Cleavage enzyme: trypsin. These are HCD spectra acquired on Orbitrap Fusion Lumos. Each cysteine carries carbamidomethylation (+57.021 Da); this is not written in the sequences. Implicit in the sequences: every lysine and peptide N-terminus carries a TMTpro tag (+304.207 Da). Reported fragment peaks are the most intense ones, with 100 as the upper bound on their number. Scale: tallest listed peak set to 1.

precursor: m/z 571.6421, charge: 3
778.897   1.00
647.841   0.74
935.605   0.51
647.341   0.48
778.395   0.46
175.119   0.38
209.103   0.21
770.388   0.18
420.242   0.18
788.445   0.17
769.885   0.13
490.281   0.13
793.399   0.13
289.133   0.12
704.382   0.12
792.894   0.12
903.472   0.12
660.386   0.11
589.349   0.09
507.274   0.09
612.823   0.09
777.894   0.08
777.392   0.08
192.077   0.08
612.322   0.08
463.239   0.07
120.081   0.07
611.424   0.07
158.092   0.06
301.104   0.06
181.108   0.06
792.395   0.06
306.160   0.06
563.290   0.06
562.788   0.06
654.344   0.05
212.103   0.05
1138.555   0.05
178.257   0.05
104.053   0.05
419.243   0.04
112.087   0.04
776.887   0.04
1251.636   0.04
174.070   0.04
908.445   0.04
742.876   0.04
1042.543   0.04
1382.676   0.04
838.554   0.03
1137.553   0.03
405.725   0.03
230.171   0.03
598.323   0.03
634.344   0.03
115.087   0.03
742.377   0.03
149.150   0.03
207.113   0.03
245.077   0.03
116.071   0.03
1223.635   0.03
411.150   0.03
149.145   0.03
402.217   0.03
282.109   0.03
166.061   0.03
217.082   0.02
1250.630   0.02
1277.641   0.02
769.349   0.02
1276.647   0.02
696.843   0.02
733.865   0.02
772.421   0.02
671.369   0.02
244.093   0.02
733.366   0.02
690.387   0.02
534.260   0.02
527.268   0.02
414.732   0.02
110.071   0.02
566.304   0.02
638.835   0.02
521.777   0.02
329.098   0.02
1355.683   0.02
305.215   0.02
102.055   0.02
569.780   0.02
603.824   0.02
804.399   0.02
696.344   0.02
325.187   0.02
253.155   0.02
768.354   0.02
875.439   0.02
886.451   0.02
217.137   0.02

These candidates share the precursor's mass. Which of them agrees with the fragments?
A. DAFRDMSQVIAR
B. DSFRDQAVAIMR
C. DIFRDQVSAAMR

B: DSFRDQAVAIMR. Match counts for b and y ions: 3 for A, 21 for B and 6 for C.

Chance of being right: 0.99
Interpreted peaks:
104.053 Imm-M
112.087 Imm-R-NH3
120.081 Imm-F
158.092 y1-NH3
175.119 y1
244.093 internal-DQ
289.133 y2-NH3
305.215 whole tag
306.160 y2
402.217 y3-NH3
405.725 b4^2
419.243 y3
420.242 b1
463.239 b5^2
490.281 y4
507.274 b2
521.777 y9-NH3^2
527.268 b6^2
562.788 b7^2
563.290 b7^2 isotope
589.349 y5
603.824 y10^2
612.322 b8^2
612.823 b8^2 isotope
638.835 b9-H2O^2
647.341 y11^2
647.841 b9^2
654.344 b3
660.386 y6
704.382 b10^2
788.445 y7
886.451 y8-NH3
903.472 y8
908.445 b5-NH3
1042.543 y9-NH3
1223.635 b8
1277.641 b9-NH3